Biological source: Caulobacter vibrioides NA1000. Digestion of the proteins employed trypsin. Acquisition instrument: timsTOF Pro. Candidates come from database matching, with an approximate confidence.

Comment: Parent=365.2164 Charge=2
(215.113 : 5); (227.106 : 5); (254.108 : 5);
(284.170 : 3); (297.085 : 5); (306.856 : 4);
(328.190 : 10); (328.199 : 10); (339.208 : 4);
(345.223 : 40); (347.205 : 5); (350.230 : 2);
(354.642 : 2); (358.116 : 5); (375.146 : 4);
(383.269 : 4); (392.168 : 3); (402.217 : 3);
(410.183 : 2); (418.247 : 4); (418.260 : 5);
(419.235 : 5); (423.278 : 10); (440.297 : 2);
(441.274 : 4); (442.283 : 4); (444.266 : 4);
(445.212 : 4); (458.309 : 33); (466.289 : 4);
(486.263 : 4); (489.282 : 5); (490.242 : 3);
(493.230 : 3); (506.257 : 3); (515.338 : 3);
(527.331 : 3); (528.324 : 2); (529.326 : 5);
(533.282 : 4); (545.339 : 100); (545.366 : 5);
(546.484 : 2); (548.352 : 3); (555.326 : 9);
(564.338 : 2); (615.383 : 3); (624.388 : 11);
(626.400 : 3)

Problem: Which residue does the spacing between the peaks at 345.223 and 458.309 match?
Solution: The gap is 113.086, which matches leucine or isoleucine (L/I), residue mass 113.084.

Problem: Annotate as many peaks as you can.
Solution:
  345.223 y3 +LGR
  458.309 y4 +L
  545.339 y5 +S
  215.113 y2-17
  328.199 y3-17
  440.297 y4-18
  441.274 y4-17
  527.331 y5-18
  528.324 y5-17
  624.388 y6-18

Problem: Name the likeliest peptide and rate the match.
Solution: SPSLLGR
Reliability: 90%

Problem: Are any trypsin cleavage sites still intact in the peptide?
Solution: No missed sites.